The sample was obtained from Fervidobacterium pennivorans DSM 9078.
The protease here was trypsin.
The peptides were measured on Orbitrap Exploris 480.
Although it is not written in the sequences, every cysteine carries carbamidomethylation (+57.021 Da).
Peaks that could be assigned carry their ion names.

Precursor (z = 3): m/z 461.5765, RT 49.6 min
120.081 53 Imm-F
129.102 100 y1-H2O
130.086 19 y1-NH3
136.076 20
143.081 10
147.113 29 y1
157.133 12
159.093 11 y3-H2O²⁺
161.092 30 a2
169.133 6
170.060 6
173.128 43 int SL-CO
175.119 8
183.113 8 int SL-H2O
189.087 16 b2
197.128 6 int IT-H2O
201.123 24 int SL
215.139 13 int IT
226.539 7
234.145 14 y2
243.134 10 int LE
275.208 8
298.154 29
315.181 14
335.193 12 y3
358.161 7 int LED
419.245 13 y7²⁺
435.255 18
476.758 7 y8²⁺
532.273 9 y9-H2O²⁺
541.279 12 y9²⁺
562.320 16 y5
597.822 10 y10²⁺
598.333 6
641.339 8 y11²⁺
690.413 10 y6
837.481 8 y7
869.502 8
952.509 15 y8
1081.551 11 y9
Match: TSLEDFKNITSK (near certain)
Modifications: none
Error: -0.9 ppm
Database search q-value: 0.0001
Protein match: DNA gyrase subunit A (gyrA, H9UC65)
Position in protein: 640-651
Protein's organism: Fervidobacterium pennivorans
Neutral mass: 1381.708 Da